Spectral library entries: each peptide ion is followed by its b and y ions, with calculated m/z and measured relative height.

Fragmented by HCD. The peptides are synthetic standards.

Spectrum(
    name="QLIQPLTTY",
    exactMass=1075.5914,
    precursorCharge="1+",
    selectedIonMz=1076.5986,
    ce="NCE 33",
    peaks=[(182.081, 3, "y1"), (242.150, 65, "b2"), (283.129, 10, "y2"), (355.234, 48, "b3"), (384.177, 18, "y3"), (483.293, 21, "b4"), (497.261, 4, "y4"), (580.345, 4, "b5"), (594.313, 100, "y5"), (693.429, 6, "b6"), (722.372, 6, "y6"), (794.477, 4, "b7")]
)

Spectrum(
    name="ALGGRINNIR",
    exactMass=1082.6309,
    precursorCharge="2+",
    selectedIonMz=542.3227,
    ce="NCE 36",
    peaks=[(175.119, 100, "y1"), (185.128, 33, "b2"), (455.272, 17, "b5"), (506.804, 8, "y9++"), (516.289, 33, "y4"), (629.373, 42, "y5"), (682.399, 17, "b7"), (796.442, 67, "b8"), (909.526, 17, "b9")]
)

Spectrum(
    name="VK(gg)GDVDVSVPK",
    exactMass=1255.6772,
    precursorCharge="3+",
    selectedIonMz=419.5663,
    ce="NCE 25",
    peaks=[(147.113, 6, "y1"), (215.637, 2, "y4++"), (244.166, 100, "y2"), (257.635, 3, "b4++"), (265.171, 8, "y5++"), (307.169, 1, "b5++"), (322.684, 1, "y6++"), (342.214, 10, "b2"), (343.234, 15, "y3"), (364.682, 9, "b6++"), (399.235, 1, "b3"), (430.266, 84, "y4"), (457.733, 2, "b8++"), (514.262, 29, "b4"), (529.334, 32, "y5"), (579.312, 2, "y10++"), (613.330, 29, "b5"), (644.361, 21, "y6"), (728.357, 86, "b6"), (743.430, 1, "y7"), (827.426, 3, "b7"), (914.458, 1, "b8"), (915.478, 1, "y9")]
)

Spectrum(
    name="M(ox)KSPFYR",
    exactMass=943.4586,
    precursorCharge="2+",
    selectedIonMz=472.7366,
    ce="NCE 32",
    peaks=[(175.119, 9, "y1"), (276.138, 25, "b2"), (291.655, 5, "y4++"), (335.171, 1, "y5++"), (338.182, 4, "y2"), (363.170, 11, "b3"), (399.219, 3, "y6++"), (485.251, 4, "y3"), (582.303, 85, "y4"), (669.336, 100, "y5"), (797.430, 11, "y6")]
)

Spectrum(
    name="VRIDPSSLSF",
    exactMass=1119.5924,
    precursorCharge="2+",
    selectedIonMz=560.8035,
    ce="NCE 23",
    peaks=[(166.086, 39, "y1"), (253.118, 99, "y2"), (256.177, 1, "b2"), (366.202, 5, "y3"), (378.206, 3, "b7++"), (434.748, 19, "b8++"), (453.234, 2, "y4"), (478.264, 62, "b9++"), (484.288, 12, "b4"), (581.341, 1, "b5"), (637.319, 7, "y6"), (668.373, 7, "b6"), (755.405, 31, "b7"), (868.489, 100, "b8"), (955.521, 35, "b9")]
)

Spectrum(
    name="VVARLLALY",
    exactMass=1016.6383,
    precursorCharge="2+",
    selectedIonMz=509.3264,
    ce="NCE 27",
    peaks=[(182.081, 71, "y1"), (199.144, 9, "b2"), (295.165, 21, "y2"), (326.729, 2, "b6++"), (362.247, 11, "b7++"), (366.202, 3, "y3"), (418.789, 2, "b8++"), (426.282, 2, "b4"), (539.366, 3, "b5"), (652.450, 22, "b6"), (723.488, 96, "b7"), (748.472, 2, "y6"), (819.509, 36, "y7"), (836.572, 100, "b8"), (918.577, 6, "y8")]
)

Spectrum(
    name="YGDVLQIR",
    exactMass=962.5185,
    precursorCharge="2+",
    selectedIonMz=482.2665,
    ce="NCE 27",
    peaks=[(175.119, 10, "y1"), (221.092, 33, "b2"), (288.203, 13, "y2"), (336.119, 61, "b3"), (416.262, 38, "y3"), (435.187, 8, "b4"), (529.346, 91, "y4"), (548.271, 3, "b5"), (628.414, 38, "y5"), (676.330, 2, "b6"), (743.441, 68, "y6"), (800.462, 100, "y7")]
)

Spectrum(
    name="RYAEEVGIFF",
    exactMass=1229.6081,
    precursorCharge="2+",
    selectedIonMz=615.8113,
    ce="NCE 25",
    peaks=[(166.086, 11, "y1"), (313.155, 51, "y2"), (374.685, 1, "b6++"), (403.196, 8, "b7++"), (459.738, 5, "b8++"), (533.272, 1, "b9++"), (649.294, 3, "b5"), (748.362, 8, "b6"), (805.384, 31, "b7"), (918.468, 100, "b8"), (1065.536, 16, "b9")]
)

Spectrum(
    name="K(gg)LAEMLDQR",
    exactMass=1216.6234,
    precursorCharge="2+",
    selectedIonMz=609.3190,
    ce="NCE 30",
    peaks=[(175.119, 4, "y1"), (303.178, 44, "y2"), (356.229, 15, "b2"), (418.204, 7, "y3"), (427.266, 13, "b3"), (531.289, 8, "y4"), (556.309, 4, "b4"), (662.329, 18, "y5"), (687.349, 3, "b5"), (791.372, 25, "y6"), (800.433, 2, "b6"), (862.409, 100, "y7"), (915.460, 7, "b7"), (975.493, 21, "y8")]
)

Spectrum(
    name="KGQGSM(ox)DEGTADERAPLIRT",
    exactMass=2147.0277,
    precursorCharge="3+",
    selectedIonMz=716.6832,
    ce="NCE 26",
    peaks=[(186.124, 3, "b2"), (314.182, 3, "b3"), (413.767, 8, "y7++"), (478.288, 100, "y8++"), (599.388, 3, "y5"), (650.354, 11, "y12++"), (670.425, 3, "y6"), (714.876, 24, "y13++"), (720.298, 6, "b7"), (739.812, 1, "b14++"), (772.389, 4, "y14++"), (845.907, 2, "y15++"), (849.341, 1, "b8"), (880.399, 2, "b17++"), (889.423, 2, "y16++"), (917.934, 10, "y17++"), (936.941, 1, "b18++"), (955.568, 1, "y8"), (981.963, 2, "y18++"), (1010.474, 15, "y19++"), (1193.474, 9, "b12")]
)